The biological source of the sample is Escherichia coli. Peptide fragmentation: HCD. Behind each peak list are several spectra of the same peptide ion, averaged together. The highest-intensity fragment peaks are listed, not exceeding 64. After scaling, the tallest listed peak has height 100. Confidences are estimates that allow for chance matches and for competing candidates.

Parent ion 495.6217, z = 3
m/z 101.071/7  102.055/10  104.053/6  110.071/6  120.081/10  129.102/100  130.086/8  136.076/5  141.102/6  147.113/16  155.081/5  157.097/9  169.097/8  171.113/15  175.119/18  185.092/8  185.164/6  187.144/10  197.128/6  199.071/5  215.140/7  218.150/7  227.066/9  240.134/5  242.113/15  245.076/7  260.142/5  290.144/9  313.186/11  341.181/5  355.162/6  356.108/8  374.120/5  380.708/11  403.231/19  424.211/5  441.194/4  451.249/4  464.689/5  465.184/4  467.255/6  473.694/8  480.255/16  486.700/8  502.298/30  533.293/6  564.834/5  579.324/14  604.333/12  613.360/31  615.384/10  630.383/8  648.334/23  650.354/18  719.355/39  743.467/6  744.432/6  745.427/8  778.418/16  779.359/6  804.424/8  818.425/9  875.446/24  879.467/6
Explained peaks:
y1 +K	147.113
y2 +A	218.150
y6	630.383
y7 +L	743.467
y11++	564.834
y12++ +P	613.360
b2 +MK	260.142
y1-H2O	129.102
y1-NH3	130.086
E immonium	102.055
M immonium	104.053
Putative peptide: MKPAADKLAVELAK
Certainty: 0.90
Could also be: none close
Formula: C66H117N17O19S | Protein: Malonyl CoA-acyl carrier protein transacylase (fabD, P0AAI9)